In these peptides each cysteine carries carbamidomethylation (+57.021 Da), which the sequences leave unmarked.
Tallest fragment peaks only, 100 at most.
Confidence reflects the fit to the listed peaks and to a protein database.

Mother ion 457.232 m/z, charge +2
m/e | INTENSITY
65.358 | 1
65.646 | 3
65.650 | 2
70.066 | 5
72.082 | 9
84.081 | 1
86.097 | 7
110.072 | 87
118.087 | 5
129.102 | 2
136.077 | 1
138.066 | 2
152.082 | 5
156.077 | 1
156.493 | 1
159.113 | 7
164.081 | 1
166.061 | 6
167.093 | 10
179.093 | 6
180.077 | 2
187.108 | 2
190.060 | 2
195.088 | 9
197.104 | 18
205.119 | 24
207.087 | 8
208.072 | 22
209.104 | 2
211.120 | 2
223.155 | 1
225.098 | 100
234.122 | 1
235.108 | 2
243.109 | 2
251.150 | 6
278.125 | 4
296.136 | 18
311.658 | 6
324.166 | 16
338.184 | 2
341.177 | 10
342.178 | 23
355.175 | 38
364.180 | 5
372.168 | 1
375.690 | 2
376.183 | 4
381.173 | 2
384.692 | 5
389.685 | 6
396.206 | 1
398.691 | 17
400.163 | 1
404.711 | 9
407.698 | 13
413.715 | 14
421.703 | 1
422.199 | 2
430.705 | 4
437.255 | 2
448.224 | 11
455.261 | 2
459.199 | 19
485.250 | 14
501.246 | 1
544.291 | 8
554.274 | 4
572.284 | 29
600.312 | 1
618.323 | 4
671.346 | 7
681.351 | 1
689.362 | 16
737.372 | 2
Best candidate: SHAYIHSV
Confidence: 0.99
PTMs: none; Formula: C41H60N12O12; Calculated monoisotopic mass: 912.4454 Da; Backbone bonds with an ion: 7 of 7; Residues the ladder does not order: none
Marked peaks:
m/z 72.082: Imm-V
m/z 86.097: Imm-L/I
m/z 110.072: Imm-H
m/z 118.087: y1
m/z 136.077: Imm-Y
m/z 187.108: y2-H2O
m/z 197.104: a2
m/z 205.119: y2
m/z 207.087: b2-H2O
m/z 209.104: int HA
m/z 223.155: int IH-CO
m/z 225.098: b2
m/z 235.108: int AY
m/z 251.150: int IH
m/z 278.125: b3-H2O
m/z 296.136: b3
m/z 324.166: y3-H2O
m/z 338.184: int IHS
m/z 342.178: y3
m/z 355.175: b6(2+)
m/z 372.168: int HAY
m/z 389.685: b7-H2O(2+)
m/z 398.691: b7(2+)
m/z 404.711: y7-H2O(2+)
m/z 413.715: y7(2+)
m/z 437.255: y4-H2O
m/z 448.224: parent-H2O(2+)
m/z 455.261: y4
m/z 459.199: b4
m/z 485.250: int HAYI
m/z 501.246: int YIHS
m/z 544.291: a5
m/z 554.274: b5-H2O
m/z 572.284: b5
m/z 600.312: y5-H2O
m/z 618.323: y5
m/z 671.346: y6-H2O
m/z 689.362: y6

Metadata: Species: Homo sapiens. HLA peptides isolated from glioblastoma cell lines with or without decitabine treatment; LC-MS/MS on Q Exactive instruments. Experimental condition: material: glioblastoma cell line cells. Fragmentation technique: HCD.